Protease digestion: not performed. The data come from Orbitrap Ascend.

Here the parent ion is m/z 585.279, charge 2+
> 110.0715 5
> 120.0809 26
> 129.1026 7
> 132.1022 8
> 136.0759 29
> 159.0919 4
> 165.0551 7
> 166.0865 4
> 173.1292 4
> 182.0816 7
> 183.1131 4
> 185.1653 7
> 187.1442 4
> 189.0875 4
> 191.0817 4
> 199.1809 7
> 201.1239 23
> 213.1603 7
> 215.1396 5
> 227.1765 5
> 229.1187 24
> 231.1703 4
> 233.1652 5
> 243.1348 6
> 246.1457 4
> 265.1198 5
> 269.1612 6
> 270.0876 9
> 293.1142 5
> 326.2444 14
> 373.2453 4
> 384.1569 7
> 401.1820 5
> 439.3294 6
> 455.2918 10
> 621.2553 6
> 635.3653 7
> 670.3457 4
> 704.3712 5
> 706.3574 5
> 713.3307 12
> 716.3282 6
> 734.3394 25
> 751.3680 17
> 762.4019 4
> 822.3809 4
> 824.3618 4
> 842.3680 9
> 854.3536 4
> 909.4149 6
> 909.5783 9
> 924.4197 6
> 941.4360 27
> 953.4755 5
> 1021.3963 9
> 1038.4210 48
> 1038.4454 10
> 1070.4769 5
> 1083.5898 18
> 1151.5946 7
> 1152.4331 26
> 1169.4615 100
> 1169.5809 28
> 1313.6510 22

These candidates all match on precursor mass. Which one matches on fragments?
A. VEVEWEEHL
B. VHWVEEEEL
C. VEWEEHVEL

Option A: VEVEWEEHL. Count the b and y ions that match: 8 for A, 4 for B and 6 for C.

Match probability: 0.99
Fragment ions:
110.07	Imm-H
132.10	y1+
159.09	Imm-W
201.12	a2+
229.12	b2+
269.16	y2+
713.33	y5+
824.36	y6-H2O+
842.37	y6+
941.44	y7+
1038.45	b8+
1070.48	y8+